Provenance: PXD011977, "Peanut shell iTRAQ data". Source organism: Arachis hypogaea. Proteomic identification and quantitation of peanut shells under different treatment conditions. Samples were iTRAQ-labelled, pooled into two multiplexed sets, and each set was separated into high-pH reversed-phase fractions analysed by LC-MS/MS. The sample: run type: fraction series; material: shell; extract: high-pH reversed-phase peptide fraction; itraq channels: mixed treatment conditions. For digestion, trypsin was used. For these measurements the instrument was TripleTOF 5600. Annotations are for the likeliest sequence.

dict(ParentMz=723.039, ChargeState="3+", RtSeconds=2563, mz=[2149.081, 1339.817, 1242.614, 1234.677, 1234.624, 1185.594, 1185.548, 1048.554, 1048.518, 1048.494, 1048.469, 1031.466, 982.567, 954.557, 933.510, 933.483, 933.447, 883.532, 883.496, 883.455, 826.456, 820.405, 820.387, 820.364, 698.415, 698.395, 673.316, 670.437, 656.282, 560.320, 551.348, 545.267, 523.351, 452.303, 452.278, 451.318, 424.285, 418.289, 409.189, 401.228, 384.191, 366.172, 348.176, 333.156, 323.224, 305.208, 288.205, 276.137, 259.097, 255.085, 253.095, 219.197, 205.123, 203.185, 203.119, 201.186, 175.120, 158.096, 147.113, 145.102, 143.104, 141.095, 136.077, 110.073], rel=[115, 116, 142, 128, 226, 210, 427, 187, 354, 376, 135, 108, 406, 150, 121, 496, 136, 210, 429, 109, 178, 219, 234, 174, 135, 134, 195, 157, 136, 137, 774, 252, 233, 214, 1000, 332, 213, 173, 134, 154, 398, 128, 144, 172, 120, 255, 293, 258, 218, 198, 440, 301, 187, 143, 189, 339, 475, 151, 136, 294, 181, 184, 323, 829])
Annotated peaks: y1 at 175.120, y5 at 545.267, y6 at 673.316, y7 at 820.387, y8 at 933.483, y9 at 1048.518, y10 at 1185.548, b1 at 452.278, b2 at 551.348, b3 at 698.415, b5 at 883.496, b6 at 982.567, b7^2 at 560.320, y3-NH3 at 384.191, y9-NH3 at 1031.466, a1 at 424.285, a2 at 523.351, internal FQG at 333.156, imm. H at 110.073
Candidate sequences:
1) (itraq8)-FVFQGVHDLFQGSPER (0.99)
Explained intensity: 45% | Bond coverage: 11 of 15 | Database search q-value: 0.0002 | Observed mass: 2166.095 Da | Stretches of unproven order: Q4-G5, G12-E15